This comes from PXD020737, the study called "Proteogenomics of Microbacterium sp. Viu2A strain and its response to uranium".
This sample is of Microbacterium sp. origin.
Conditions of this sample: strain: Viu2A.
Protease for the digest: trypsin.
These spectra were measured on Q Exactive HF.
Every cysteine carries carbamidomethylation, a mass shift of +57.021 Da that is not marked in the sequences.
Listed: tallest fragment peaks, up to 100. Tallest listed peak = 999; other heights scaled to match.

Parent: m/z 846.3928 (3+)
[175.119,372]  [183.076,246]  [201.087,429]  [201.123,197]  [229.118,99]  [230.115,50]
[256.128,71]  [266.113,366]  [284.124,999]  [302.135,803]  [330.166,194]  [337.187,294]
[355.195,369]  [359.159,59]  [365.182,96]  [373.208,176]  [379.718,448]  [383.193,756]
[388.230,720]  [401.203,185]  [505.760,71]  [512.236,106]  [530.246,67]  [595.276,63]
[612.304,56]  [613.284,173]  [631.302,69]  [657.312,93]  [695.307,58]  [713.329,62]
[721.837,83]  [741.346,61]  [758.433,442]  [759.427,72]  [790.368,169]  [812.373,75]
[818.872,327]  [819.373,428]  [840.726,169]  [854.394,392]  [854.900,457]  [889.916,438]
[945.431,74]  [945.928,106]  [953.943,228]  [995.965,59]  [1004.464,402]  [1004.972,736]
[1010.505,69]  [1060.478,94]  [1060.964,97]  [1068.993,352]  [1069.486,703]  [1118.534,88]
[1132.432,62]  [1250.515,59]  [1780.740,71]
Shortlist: {"EATVETQAAGHESSEHDVRDAAAR": "confident"}
Modified residues: none | Calculated monoisotopic mass: 2536.1538 Da | Matched intensity: 88% | Cleavages seen: 15 of 23 | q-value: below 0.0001 | Residues whose order the peaks leave open: E1-A2, S13-E15, H16-D17, V18-D20
Explained peaks:
m/z 175.12: y1
m/z 388.23: y4
m/z 758.43: y7
m/z 379.72: y7(2+)
m/z 1010.51: y9
m/z 505.76: y9(2+)
m/z 657.31: y12(2+)
m/z 721.84: y13(2+)
m/z 790.37: y14(2+)
m/z 818.87: y15(2+)
m/z 854.39: y16(2+)
m/z 889.92: y17(2+)
m/z 953.94: y18(2+)
m/z 1004.46: y19(2+)
m/z 1068.99: y20(2+)
m/z 1118.53: y21(2+)
m/z 201.09: b2
m/z 302.14: b3
m/z 401.20: b4
m/z 530.25: b5
m/z 631.30: b6
m/z 713.33: y13-NH3(2+)
m/z 945.43: y18-NH3(2+)
m/z 995.97: y19-NH3(2+)
m/z 1060.48: y20-NH3(2+)
m/z 183.08: b2-H2O
m/z 284.12: b3-H2O
m/z 383.19: b4-H2O
m/z 512.24: b5-H2O
m/z 613.28: b6-H2O
m/z 741.35: b7-H2O
m/z 812.37: b8-H2O
m/z 373.21: a4
m/z 840.73: parent-NH3(3+)
m/z 201.12: internal TV
m/z 229.12: internal VE
m/z 230.12: internal TQ
m/z 330.17: internal TVE
m/z 359.16: internal ETQ
m/z 819.37: y15(2+) M+1
m/z 854.90: y16(2+) M+1
m/z 945.93: y18-NH3(2+) M+1
m/z 1004.97: y19(2+) M+1
m/z 1069.49: y20(2+) M+1